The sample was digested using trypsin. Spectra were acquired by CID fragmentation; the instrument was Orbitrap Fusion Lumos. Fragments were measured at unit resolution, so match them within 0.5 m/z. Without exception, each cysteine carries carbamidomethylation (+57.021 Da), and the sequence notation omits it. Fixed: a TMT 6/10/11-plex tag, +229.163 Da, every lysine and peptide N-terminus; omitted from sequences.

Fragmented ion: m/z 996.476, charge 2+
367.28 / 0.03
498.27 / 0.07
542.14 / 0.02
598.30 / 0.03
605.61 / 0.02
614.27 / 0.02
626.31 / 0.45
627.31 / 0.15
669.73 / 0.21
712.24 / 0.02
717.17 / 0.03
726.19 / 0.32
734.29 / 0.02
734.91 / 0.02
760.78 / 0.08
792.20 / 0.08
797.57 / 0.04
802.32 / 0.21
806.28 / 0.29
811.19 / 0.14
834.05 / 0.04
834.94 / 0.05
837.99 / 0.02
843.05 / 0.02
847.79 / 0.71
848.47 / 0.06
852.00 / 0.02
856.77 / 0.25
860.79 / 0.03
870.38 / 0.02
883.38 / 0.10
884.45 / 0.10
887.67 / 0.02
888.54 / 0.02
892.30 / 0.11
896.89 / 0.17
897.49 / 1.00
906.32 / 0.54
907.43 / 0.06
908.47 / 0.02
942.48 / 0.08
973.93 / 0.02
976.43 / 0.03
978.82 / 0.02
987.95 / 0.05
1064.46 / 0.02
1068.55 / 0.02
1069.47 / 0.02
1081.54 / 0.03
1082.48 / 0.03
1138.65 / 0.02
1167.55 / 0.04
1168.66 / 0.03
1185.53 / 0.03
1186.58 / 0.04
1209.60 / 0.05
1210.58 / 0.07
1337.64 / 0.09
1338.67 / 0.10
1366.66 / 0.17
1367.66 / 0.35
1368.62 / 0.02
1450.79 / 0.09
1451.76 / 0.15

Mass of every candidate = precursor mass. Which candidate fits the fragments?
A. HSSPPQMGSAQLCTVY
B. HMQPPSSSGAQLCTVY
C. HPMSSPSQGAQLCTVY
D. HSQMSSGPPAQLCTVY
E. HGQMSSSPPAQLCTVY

Candidate B: HMQPPSSSGAQLCTVY.

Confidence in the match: 99%
Interpreted peaks: 906.32 is b(15)++ | 626.31 is b(3) | 726.19 is b(12)++ | 806.28 is b(13)++ | 856.77 is b(14)++ | 802.32 is b(5)-H2O | 669.73 is b(11)++ | 1366.66 is y(13) | 627.31 is b(3) iso1 | 1338.67 is b(11) iso1 | 1337.64 is b(11) | 1450.79 is b(12) | 498.27 is b(2) | 1209.60 is b(10) | 598.30 is a(3) | 1081.54 is b(8) | 367.28 is b(1) | 976.43 is b(7)-H2O | 1138.65 is b(9) | 542.14 is y(4) | 1064.46 is b(8)-NH3